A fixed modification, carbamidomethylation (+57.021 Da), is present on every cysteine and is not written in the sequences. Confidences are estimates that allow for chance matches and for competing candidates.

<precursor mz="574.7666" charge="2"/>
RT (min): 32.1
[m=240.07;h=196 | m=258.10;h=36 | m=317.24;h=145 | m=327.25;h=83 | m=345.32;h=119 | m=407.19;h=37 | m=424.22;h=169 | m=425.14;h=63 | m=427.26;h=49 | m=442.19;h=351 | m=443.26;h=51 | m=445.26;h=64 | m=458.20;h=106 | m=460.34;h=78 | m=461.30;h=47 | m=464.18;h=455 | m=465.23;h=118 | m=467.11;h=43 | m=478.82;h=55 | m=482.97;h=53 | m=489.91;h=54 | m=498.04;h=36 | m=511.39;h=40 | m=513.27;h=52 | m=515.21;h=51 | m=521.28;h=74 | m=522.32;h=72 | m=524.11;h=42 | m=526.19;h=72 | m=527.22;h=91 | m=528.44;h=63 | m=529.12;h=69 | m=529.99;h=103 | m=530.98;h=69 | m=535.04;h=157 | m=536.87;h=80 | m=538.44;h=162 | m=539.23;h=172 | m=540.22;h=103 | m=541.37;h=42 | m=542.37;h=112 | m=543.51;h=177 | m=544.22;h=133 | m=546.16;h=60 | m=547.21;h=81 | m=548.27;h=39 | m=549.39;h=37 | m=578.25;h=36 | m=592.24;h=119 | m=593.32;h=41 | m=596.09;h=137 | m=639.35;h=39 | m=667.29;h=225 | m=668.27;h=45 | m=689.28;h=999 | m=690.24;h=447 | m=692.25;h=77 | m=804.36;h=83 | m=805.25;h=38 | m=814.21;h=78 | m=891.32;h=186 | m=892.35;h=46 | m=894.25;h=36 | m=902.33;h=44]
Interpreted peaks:
317.24  y_3+
464.18  y_4+
592.24  y_6+
689.28  y_7+
345.32  y_7++
804.36  y_8+
891.32  y_9+
258.10  b_2+
240.07  b_2-H2O+
442.19  b_4-H2O+
539.23  b_5-H2O+
596.09  b_6-H2O+
667.29  b_7-H2O+
814.21  b_8-H2O+
529.12  a_5+
443.26  b_4-H2O+ isotope
465.23  y_4+ isotope
593.32  y_6+ isotope
690.24  y_7+ isotope
805.25  y_8+ isotope
892.35  y_9+ isotope
Candidate sequences:
1) EQSDPGAFAAR (very high)
Modifications: none | Matched intensity: 57% | Bond coverage: 6 of 10 | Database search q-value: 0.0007 | From protein: Uroporphyrin-III C-methyltransferase (PP_0188, Q88RE3) | Position in protein: 178-188 | Protein's organism: Pseudomonas putida | Precursor neutral mass: 1147.519 Da

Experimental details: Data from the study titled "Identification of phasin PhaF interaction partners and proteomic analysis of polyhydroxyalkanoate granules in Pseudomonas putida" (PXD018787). The sample was obtained from Pseudomonas putida KT2440. Cleaved with trypsin. The measurements used LTQ Orbitrap Velos as the mass spectrometer and CID for fragmentation. The fragment scans are low resolution (about ±0.5 m/z).